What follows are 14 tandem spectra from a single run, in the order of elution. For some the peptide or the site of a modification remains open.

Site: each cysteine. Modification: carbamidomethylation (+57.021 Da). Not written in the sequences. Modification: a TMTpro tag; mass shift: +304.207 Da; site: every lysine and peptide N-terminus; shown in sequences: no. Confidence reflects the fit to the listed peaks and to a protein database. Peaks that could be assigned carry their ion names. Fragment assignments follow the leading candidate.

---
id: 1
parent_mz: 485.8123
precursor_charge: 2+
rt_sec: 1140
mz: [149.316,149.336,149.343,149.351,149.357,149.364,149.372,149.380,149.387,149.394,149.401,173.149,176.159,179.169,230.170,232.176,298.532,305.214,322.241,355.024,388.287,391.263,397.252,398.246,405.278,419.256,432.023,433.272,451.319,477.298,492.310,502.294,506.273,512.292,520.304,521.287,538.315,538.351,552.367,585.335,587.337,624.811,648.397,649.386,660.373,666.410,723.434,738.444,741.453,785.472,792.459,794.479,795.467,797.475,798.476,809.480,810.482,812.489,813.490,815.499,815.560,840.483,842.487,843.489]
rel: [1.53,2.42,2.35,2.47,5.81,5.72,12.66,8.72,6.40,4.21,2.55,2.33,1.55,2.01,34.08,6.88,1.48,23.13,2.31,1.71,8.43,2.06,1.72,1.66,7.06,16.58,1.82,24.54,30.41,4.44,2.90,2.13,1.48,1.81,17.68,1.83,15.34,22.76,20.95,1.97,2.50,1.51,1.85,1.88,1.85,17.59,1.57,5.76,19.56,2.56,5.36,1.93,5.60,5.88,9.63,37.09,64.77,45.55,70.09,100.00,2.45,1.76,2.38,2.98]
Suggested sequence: unassigned

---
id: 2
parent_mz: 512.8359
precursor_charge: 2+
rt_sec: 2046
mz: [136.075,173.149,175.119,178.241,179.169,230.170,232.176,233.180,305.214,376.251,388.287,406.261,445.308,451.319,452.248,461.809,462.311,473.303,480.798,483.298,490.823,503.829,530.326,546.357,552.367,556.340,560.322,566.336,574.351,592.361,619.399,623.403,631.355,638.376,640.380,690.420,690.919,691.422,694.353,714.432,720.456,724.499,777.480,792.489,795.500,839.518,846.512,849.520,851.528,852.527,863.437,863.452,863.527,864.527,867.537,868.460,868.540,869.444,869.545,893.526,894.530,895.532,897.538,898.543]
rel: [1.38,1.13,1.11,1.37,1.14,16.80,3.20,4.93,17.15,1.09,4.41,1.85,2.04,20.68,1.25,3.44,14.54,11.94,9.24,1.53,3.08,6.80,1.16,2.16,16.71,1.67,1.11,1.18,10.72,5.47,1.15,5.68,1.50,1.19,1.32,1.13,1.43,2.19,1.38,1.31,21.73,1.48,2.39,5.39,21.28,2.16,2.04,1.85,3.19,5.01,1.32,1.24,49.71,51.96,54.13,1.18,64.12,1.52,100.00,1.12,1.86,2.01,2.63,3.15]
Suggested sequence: no reliable match

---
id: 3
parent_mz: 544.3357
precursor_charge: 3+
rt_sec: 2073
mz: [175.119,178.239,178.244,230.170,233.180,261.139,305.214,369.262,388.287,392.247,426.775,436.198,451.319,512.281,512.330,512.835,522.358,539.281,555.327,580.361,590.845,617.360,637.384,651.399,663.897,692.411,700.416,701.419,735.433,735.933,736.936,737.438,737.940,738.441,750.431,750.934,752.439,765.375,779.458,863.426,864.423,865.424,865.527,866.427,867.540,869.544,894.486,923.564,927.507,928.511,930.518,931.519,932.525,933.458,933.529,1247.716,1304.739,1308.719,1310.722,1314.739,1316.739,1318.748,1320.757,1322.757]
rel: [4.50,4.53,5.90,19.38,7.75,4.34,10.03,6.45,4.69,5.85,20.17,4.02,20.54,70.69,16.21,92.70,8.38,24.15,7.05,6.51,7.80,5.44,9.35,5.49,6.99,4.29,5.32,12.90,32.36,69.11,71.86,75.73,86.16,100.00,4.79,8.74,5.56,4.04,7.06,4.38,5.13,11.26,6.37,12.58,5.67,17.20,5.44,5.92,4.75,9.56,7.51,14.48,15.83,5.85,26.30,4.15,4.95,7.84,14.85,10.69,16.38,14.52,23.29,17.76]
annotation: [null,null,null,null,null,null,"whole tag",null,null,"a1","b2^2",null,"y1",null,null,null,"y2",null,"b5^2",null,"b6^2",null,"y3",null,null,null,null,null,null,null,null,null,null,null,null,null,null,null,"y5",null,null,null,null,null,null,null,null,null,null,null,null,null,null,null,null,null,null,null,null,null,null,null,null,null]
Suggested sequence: DKAADAK
Confidence in the match: weak, 45%
Runners-up: KAEGDAK - very weak, 25%
Another sequence also explains some of the peaks.

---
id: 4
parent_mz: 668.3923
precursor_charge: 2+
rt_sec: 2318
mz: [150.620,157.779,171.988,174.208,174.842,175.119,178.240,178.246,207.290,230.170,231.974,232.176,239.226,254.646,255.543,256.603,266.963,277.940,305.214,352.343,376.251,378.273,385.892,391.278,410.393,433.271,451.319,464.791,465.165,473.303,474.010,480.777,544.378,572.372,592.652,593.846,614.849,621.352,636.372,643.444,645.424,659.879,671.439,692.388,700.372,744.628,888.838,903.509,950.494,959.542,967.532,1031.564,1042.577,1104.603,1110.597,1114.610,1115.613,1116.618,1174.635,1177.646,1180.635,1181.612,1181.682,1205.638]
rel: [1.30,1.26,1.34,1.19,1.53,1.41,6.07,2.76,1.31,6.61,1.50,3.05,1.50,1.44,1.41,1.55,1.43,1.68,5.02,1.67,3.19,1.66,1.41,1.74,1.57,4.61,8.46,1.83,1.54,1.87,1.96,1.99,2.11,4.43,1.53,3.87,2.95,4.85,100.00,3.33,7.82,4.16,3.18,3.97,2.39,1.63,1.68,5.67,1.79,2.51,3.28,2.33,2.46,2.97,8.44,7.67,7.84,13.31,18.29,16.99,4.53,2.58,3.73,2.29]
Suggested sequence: no peptide assigned

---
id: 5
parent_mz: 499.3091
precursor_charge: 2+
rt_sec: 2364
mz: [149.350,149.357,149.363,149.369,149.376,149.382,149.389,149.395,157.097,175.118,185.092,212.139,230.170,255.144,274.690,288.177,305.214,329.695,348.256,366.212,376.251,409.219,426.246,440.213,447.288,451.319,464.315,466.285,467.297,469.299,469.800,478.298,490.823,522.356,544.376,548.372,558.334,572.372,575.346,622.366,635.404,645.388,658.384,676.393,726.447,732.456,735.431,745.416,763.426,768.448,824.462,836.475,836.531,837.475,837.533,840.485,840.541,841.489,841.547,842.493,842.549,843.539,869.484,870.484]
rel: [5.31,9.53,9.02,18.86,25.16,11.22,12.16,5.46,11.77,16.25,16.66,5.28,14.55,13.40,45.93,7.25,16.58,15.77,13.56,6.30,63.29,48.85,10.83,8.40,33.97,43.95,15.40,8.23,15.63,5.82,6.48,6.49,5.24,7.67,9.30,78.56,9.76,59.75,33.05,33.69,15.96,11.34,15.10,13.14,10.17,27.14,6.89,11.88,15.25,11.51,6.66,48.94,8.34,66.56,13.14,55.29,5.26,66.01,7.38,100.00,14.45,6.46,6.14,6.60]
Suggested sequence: none found

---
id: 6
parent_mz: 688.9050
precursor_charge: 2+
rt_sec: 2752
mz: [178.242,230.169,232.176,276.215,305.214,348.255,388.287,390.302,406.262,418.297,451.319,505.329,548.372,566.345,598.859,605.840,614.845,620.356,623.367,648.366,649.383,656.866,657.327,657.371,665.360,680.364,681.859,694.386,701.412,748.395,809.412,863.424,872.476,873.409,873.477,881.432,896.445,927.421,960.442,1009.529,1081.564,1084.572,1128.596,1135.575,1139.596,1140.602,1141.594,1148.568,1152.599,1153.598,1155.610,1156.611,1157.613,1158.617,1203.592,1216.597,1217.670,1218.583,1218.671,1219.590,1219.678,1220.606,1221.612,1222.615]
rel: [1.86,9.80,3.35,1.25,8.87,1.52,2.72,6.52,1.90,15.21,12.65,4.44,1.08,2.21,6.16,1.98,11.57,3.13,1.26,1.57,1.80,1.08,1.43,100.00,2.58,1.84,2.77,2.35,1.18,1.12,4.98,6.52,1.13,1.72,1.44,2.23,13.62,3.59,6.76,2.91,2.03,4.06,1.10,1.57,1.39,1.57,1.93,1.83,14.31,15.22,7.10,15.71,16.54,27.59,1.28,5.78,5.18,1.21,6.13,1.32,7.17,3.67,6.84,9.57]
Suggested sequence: unidentified

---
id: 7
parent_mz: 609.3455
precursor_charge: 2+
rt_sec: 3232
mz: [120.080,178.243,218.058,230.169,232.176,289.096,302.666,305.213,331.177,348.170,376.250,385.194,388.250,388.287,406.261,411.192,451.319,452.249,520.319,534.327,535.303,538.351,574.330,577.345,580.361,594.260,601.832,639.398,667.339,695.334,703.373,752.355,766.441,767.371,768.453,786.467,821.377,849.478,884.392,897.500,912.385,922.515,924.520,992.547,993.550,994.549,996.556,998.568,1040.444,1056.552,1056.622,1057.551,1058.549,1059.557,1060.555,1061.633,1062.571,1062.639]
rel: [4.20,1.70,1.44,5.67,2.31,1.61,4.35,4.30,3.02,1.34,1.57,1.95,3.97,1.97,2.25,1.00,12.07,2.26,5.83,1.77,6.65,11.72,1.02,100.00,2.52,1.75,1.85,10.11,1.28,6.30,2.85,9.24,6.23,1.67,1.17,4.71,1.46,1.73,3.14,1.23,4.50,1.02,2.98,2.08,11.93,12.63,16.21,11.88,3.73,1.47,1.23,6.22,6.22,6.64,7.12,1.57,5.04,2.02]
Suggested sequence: none found

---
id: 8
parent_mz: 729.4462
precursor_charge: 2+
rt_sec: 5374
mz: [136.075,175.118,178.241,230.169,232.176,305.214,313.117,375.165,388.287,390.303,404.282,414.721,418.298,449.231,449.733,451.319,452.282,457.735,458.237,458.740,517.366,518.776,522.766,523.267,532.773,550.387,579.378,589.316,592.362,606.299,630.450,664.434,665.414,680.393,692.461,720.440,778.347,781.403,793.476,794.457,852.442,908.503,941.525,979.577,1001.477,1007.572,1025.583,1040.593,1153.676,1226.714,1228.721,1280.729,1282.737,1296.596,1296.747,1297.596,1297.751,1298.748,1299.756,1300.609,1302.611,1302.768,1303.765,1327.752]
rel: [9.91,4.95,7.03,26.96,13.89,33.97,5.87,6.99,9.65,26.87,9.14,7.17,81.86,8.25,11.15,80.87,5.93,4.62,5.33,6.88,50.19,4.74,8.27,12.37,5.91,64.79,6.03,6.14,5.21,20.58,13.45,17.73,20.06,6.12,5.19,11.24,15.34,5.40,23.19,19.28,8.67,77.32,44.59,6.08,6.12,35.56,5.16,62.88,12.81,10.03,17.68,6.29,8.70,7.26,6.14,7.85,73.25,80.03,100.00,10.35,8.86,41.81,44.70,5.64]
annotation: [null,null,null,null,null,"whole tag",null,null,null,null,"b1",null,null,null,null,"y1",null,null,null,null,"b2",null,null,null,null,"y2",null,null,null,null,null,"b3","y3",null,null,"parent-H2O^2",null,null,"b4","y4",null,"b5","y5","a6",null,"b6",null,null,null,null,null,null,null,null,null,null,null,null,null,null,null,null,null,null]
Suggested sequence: VLFEDVK
Confidence in the match: weak, 40%
Runners-up: VFLEDVK - very weak, 15%
The peaks leave doubt about the order of one residue pair.

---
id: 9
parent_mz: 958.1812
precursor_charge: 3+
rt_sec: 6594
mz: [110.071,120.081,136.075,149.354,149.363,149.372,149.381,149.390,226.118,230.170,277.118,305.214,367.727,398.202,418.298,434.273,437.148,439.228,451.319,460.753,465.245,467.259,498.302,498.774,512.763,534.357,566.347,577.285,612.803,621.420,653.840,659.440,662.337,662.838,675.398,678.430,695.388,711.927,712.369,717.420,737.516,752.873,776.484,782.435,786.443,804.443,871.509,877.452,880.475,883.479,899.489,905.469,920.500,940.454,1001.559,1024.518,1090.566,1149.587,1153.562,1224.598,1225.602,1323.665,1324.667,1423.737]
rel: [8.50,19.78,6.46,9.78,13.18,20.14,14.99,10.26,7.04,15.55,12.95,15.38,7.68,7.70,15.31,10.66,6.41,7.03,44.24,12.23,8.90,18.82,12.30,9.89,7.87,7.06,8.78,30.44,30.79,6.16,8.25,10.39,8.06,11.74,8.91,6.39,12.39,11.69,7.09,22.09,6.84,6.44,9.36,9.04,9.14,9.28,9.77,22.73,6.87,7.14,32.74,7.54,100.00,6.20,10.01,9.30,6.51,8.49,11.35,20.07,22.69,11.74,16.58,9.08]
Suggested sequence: unidentified

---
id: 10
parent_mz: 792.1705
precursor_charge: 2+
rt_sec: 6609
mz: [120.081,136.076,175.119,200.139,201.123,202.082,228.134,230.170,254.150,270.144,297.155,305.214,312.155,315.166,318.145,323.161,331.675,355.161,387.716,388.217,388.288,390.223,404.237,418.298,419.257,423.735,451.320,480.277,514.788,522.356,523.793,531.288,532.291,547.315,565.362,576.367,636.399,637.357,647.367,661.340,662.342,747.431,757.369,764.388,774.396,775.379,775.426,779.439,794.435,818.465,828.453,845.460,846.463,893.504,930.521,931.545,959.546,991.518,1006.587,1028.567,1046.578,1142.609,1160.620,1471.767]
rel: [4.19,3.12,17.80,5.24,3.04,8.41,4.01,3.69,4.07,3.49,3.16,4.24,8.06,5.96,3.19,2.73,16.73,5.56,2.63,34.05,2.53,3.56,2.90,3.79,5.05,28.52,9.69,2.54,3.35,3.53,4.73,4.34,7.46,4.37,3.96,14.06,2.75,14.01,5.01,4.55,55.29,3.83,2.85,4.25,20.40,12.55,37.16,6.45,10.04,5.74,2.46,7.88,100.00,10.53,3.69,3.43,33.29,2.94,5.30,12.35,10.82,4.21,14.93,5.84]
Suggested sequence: no peptide assigned

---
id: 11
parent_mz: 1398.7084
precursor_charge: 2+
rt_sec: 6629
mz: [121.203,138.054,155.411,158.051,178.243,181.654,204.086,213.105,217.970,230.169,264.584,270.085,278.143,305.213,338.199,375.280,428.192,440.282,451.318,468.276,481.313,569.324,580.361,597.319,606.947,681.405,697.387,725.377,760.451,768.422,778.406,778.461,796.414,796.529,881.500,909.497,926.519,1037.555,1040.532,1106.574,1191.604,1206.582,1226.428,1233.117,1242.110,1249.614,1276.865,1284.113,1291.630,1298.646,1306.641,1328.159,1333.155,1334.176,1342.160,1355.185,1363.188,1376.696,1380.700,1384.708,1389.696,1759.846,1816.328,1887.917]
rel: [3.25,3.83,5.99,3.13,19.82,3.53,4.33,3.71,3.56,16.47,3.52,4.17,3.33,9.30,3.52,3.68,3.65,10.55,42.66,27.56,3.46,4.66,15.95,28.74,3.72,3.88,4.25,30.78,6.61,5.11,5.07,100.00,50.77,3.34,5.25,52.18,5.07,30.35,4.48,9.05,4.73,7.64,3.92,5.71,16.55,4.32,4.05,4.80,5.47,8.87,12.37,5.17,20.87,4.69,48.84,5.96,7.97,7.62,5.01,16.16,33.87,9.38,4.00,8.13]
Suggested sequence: no reliable match

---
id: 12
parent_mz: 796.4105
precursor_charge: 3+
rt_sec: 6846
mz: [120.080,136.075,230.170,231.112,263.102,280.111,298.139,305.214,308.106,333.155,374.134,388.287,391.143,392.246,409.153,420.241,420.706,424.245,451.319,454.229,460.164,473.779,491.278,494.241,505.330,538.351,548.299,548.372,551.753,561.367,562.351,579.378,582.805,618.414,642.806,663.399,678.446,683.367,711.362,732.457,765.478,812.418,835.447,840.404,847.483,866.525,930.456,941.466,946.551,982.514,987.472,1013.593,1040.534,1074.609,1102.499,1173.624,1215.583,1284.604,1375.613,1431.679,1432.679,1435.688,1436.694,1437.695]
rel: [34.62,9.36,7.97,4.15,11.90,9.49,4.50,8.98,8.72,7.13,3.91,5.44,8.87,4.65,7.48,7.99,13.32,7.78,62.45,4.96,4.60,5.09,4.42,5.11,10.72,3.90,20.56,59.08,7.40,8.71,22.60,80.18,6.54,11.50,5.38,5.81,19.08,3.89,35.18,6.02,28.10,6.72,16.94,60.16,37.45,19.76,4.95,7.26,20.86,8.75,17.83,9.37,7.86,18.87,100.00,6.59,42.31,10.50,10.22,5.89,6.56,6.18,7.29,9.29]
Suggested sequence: no confident match
A peptide near this m/z would explain some peaks: DAGYEFDICFTSVQK [z=3] - y1 451.32, b2 491.28, b3 548.30, y2 579.38, y3 678.45, b4 711.36, y4 765.48, b5 840.40, y5 866.53, b6 987.47, y6 1013.59, b7 1102.50, y7 1173.62, b8 1215.58, b9 1375.61

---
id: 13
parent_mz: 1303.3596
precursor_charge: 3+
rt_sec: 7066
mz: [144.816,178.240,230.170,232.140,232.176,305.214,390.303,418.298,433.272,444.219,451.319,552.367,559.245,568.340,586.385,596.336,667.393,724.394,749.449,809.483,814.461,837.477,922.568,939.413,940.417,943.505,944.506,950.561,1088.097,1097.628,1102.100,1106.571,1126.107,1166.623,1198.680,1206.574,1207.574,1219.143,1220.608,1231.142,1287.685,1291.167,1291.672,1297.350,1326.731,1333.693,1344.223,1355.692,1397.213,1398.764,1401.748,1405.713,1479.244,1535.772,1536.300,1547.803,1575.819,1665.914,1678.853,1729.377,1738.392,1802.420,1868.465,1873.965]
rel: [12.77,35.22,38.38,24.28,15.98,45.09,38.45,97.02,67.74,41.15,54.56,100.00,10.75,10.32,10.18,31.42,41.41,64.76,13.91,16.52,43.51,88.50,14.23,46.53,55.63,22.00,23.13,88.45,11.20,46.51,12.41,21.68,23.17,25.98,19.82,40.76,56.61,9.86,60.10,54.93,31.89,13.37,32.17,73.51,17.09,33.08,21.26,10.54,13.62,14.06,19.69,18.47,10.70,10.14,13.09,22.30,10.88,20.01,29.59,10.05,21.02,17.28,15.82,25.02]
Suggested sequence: unassigned

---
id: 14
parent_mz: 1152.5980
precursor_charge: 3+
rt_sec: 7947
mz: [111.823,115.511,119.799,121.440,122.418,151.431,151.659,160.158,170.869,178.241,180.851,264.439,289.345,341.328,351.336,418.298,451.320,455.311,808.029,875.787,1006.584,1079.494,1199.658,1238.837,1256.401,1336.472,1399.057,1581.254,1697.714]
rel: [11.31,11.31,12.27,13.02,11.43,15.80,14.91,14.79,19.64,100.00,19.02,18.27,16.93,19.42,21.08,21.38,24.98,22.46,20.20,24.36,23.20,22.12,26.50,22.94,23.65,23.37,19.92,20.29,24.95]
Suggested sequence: unassigned

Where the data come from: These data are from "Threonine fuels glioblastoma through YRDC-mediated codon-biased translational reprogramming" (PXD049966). The sample is from Homo sapiens. The study asks how threonine and the tRNA t6A-modifying enzyme YRDC support elevated translation in glioblastoma stem cells. Proteomes of patient-derived glioblastoma stem cells grown in control or threonine-altered medium were compared using multiplexed TMTpro labelling. The sample: strain: GSC456; material: glioblastoma stem cells; health: glioblastoma; fraction: 04. The digest was prepared with trypsin. The mass spectrometer used was Orbitrap Fusion Lumos, with HCD as the fragmentation method.